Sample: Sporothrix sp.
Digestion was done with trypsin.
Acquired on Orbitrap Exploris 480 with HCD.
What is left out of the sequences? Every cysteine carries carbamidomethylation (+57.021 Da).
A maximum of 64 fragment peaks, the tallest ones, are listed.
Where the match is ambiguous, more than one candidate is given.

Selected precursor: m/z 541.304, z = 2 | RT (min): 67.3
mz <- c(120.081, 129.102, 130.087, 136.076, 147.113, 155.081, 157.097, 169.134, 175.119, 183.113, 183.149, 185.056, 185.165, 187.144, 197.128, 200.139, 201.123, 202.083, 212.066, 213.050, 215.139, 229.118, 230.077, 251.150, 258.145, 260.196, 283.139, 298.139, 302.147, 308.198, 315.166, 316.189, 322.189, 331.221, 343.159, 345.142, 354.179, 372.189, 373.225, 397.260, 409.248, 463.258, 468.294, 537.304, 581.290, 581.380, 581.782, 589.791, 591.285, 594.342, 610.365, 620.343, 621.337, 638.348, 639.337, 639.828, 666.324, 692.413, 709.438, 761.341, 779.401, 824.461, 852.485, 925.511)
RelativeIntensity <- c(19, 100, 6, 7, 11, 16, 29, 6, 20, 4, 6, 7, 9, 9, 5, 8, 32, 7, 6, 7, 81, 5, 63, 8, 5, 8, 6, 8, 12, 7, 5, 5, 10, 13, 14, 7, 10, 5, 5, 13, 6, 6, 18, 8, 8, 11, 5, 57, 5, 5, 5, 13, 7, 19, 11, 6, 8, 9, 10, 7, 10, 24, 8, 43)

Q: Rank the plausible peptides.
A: [+43.0058]-ITDQIAHLK, probability 85%

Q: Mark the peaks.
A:
m/z 129.102: a1
m/z 130.087: y1-NH3
m/z 147.113: y1
m/z 157.097: b1
m/z 258.145: b2
m/z 260.196: y2
m/z 322.189: int IAH
m/z 345.142: int TDQ
m/z 397.260: y3
m/z 463.258: y8^2+
m/z 468.294: y4
m/z 581.380: y5
m/z 692.413: y6-NH3
m/z 709.438: y6
m/z 824.461: y7
m/z 925.511: y8

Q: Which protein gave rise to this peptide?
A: Lipid-binding protein (LSP1, A0ABP0BKD6, Sporothrix eucalyptigena), residues 150 to 158.

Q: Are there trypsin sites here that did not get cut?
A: No site was missed.

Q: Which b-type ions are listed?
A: b1 and b2.